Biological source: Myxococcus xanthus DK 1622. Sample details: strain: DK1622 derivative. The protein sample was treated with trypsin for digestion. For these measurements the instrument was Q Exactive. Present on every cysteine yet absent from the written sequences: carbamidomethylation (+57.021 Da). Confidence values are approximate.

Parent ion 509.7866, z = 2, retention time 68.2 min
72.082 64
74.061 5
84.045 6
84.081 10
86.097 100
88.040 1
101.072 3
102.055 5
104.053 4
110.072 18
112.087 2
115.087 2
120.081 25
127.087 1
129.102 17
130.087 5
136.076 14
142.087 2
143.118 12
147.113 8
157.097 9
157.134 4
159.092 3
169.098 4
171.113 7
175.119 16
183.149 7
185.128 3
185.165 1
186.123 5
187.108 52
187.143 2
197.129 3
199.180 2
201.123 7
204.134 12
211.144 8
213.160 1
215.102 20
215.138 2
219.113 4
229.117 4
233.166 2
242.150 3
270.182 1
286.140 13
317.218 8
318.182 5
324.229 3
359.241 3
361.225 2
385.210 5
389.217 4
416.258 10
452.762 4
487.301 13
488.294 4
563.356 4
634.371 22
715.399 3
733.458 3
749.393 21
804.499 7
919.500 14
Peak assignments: 175.12 y(1) | 359.24 y(3) | 416.26 y(4) | 487.30 y(5) | 634.37 y(6) | 749.39 y(7) | 919.50 y(9) | 157.10 b(2) | 270.18 b(3) | 385.21 b(4) | 129.10 a(2) | 143.12 internal GL-CO | 157.13 internal AL-CO | 171.11 internal GL | 185.13 internal AL | 201.12 internal LD-CO | 219.11 internal FA | 229.12 internal LD | 242.15 internal GAL | 286.14 internal GLD | 72.08 Imm-V | 86.10 Imm-L/I | 88.04 Imm-D | 112.09 Imm-R-NH3 | 120.08 Imm-F
Proposed peptides:
#1 VGLDFAGALR (prob. 99%)
Elemental formula: C46H75N13O13
Monoisotopic mass: 1017.5607 Da
Intensity explained: 60%
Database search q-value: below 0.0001
Measured neutral mass: 1017.559 Da
Residues whose order the peaks leave open: A8-L9